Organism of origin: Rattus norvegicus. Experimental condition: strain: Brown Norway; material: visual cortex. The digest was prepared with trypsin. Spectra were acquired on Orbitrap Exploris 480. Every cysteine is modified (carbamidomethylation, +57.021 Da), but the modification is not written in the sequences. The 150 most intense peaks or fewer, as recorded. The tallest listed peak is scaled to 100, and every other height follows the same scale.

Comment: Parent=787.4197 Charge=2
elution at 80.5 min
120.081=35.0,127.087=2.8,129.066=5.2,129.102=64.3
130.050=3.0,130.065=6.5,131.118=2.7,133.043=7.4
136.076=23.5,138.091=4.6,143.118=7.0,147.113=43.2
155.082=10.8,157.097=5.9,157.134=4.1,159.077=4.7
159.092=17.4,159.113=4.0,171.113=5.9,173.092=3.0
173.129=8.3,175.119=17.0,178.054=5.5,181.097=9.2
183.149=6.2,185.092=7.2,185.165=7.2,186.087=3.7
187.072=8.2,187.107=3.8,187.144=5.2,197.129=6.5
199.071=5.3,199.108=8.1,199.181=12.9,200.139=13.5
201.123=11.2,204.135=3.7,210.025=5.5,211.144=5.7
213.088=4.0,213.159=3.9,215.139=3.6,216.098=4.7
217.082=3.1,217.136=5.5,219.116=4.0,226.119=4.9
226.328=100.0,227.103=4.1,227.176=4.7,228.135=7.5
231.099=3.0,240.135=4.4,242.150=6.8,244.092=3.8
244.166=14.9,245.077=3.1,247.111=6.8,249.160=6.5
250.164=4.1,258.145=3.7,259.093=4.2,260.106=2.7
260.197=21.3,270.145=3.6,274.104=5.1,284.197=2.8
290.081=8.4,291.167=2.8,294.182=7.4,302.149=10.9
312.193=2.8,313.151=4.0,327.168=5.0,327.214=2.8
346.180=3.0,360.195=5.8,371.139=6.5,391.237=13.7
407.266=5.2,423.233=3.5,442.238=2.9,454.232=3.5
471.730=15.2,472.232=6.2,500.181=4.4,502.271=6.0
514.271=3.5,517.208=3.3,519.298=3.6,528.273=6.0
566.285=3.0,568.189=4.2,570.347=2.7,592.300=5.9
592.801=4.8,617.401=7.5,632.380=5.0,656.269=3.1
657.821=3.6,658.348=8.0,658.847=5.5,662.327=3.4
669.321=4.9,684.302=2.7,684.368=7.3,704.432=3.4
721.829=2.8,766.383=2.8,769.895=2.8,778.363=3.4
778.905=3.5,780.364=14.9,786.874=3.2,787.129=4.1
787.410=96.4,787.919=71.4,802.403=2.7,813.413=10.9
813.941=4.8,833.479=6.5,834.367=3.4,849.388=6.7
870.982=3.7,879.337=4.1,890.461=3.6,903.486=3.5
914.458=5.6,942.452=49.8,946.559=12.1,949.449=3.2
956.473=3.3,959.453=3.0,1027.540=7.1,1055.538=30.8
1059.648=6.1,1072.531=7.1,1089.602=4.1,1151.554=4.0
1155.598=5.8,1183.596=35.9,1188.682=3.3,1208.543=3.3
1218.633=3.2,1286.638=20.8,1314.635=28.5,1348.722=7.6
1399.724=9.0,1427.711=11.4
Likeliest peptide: GLRDLEEEIQMLK [near certain, 99%]
Elemental formula: C67H116N18O23S
Calculated monoisotopic mass: 1572.8181 Da
Mass error: +4.3 ppm
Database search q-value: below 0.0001
Protein match: ELKS/Rab6-interacting/CAST family member 1 (Erc1, Q811U3)
Taxon: Rattus norvegicus
Neutral mass: 1572.825 Da
What each peak is:
mz,ion
129.102,y1-H2O
143.118,a2
147.113,y1
171.113,b2
260.197,y2
327.214,b3
391.237,y3
442.238,b4
471.730,b8++
472.232,b8++ iso1
502.271,y4-NH3
519.298,y4
528.273,b9++
592.300,b10++
592.801,b10++ iso1
632.380,y5
657.821,b11++
684.368,b6
778.905,parent-NH3++
813.413,b7
890.461,y7
914.458,a8
942.452,b8
1027.540,a9
1055.538,b9
1155.598,a10
1183.596,b10
1286.638,a11
1314.635,b11
1399.724,a12
1427.711,b12